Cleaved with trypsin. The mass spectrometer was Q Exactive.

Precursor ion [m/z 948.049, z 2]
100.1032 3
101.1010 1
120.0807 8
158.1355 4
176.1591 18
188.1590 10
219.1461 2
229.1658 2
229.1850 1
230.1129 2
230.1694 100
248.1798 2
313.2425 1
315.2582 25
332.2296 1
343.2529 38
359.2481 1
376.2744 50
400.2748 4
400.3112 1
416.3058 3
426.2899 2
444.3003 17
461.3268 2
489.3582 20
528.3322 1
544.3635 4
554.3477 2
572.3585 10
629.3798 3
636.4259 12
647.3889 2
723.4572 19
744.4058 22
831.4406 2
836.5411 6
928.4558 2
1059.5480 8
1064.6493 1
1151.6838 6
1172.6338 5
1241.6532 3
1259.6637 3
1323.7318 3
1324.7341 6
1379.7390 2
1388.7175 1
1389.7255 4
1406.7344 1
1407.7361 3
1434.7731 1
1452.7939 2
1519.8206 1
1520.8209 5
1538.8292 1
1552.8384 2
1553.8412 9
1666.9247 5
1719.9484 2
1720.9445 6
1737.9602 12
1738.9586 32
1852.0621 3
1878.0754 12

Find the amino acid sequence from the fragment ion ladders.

The 2+ precursor at m/z 948.049 corresponds to a neutral mass of 1894.083 Da.

Take water plus a proton (19.018) as the start and read the y series from the C-terminus:
y1 376.2744: +357.2566 = K(+229.16)
y2 489.3582: +113.0838 = L/I
y3 636.4259: +147.0677 = F
y4 723.4572: +87.0313 = S
y5 836.5411: +113.0839 = L/I
y7 1064.6493: +228.1082 = a gap consistent with D + L/I, or E + V, or M + P
y8 1151.6838: +87.0345 = S
y10 1323.7318: +172.0480 = a gap consistent with D + G
y12 1552.8384: +229.1066 = a gap consistent with Q + T
MH+ exceeds the last y ion by 342.25, corresponding to L/I with the terminal +229.16

b ladder, read from the N-terminal end, beginning with a proton (1.007):
b1 343.2529: +342.2456 = L/I with the terminal +229.16
b2 444.3003: +101.0474 = T
b3 572.3585: +128.0582 = Q
b4 629.3798: +57.0213 = G
b5 744.4058: +115.0260 = D
b6 831.4406: +87.0348 = S
b8 1059.5480: +228.1074 = a gap consistent with D + L/I, or E + V, or M + P
b9 1172.6338: +113.0858 = L/I
b10 1259.6637: +87.0299 = S
b11 1406.7344: +147.0707 = F
b12 1519.8206: +113.0862 = L/I
Gap from the last b ion to MH+ - H2O: 357.26 = K(+229.16)

Sequence with mass gaps: (tmt)-LTQGDS[228.1074]LSFLK(tmt). Each L may be isoleucine.

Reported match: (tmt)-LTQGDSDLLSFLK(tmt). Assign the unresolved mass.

DL accounts for the 228.1074 gap (calc. 228.111).
Its calculated mass is 1894.082 Da, and the precursor gives 1894.083.

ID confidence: 99%
Marked peaks: 120.0807 is F immonium; 230.1129 is int TQ; 230.1694 is whole tag; 315.2582 is a1; 343.2529 is b1; 359.2481 is y1-NH3; 376.2744 is y1; 416.3058 is a2; 426.2899 is b2-H2O; 444.3003 is b2; 489.3582 is y2; 544.3635 is a3; 554.3477 is b3-H2O; 572.3585 is b3; 629.3798 is b4; 636.4259 is y3; 723.4572 is y4; 744.4058 is b5; 831.4406 is b6; 836.5411 is y5; 928.4558 is b7-H2O; 1059.5480 is b8; 1064.6493 is y7; 1151.6838 is y8; 1172.6338 is b9; 1241.6532 is b10-H2O; 1259.6637 is b10; 1323.7318 is y10; 1388.7175 is b11-H2O; 1406.7344 is b11; 1434.7731 is y11-NH3; 1519.8206 is b12; 1552.8384 is y12